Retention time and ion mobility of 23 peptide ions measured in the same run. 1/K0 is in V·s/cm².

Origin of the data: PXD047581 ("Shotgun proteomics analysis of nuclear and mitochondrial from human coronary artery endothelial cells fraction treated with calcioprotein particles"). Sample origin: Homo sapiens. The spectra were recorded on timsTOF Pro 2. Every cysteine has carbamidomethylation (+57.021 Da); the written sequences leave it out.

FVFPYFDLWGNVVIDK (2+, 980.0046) RT 53.6 min; 1/K0 = 1.168
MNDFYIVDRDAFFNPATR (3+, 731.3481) RT 42.3 min; 1/K0 = 0.885
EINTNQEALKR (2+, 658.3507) RT 9.0 min; 1/K0 = 0.918
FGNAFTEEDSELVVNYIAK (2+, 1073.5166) RT 45.8 min; 1/K0 = 1.215
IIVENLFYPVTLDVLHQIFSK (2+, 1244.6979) RT 54.4 min; 1/K0 = 1.355
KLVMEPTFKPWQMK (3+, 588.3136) RT 30.7 min; 1/K0 = 0.852
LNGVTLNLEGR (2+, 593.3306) RT 27.0 min; 1/K0 = 0.871
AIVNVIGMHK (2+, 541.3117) RT 20.3 min; 1/K0 = 0.875
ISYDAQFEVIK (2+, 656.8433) RT 31.5 min; 1/K0 = 0.943
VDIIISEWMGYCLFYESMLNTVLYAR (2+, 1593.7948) RT 54.6 min; 1/K0 = 1.492
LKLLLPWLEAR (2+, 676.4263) RT 46.7 min; 1/K0 = 0.980
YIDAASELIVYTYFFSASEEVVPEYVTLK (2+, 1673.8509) RT 54.5 min; 1/K0 = 1.507
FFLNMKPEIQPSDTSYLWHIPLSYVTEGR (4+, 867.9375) RT 51.2 min; 1/K0 = 0.904
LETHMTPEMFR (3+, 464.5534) RT 23.1 min; 1/K0 = 0.764
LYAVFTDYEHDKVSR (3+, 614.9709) RT 23.7 min; 1/K0 = 0.891
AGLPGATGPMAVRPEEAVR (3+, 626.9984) RT 25.7 min; 1/K0 = 0.916
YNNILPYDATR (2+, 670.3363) RT 25.7 min; 1/K0 = 0.927
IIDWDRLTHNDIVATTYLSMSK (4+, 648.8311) RT 45.3 min; 1/K0 = 0.872
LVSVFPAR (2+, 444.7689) RT 24.9 min; 1/K0 = 0.788
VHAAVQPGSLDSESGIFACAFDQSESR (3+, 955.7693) RT 39.4 min; 1/K0 = 1.007
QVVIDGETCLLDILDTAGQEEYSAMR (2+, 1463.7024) RT 52.4 min; 1/K0 = 1.385
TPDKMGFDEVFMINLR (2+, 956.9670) RT 46.0 min; 1/K0 = 1.137
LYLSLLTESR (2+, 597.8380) RT 39.1 min; 1/K0 = 0.919